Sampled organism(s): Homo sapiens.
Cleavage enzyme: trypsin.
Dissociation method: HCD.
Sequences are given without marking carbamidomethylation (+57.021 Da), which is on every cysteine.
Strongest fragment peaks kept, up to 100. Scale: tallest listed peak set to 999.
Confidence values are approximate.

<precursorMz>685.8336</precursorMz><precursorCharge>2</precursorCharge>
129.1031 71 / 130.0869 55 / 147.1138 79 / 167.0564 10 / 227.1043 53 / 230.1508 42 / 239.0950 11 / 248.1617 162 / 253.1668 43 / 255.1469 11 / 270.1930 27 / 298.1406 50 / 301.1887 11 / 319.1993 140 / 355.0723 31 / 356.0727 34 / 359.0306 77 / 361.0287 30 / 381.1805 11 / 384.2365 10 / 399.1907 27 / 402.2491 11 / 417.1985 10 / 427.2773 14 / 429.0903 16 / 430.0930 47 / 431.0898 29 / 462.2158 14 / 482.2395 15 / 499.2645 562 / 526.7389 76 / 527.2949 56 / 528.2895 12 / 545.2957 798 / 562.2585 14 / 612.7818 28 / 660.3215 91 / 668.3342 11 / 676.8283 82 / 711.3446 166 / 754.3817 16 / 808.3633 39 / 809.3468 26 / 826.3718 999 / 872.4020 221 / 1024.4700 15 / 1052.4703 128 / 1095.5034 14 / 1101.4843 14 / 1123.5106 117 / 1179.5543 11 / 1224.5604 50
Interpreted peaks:
- 129.1031: y1-H2O
- 130.0869: y1-NH3
- 147.1138: y1
- 227.1043: internal-PE
- 230.1508: y2-H2O
- 248.1617: y2
- 253.1668: b2-NH3
- 270.1930: b2
- 298.1406: internal-PEA
- 301.1887: y3-H2O
- 319.1993: y3
- 384.2365: b3
- 399.1907: internal-PEAT
- 462.2158: b8++
- 482.2395: b4-NH3
- 499.2645: b4
- 526.7389: b9++
- 545.2957: y5
- 562.2585: b10++
- 612.7818: b11++
- 660.3215: y6
- 676.8283: p-H2O++
- 711.3446: b6
- 808.3633: b7-H2O
- 809.3468: b7-NH3
- 826.3718: b7
- 872.4020: y8
- 1024.4700: a9
- 1052.4703: b9
- 1101.4843: y10
- 1123.5106: b10
- 1224.5604: b11
Match: IRNDPDDPEATK
Probability correct: 99%
Calculated monoisotopic mass: 1369.6474 Da
Precursor mass error: +3.8 ppm
Bond coverage: 9 of 11
Organism: Homo sapiens
Stretches of unproven order: I1-R2, P5-D6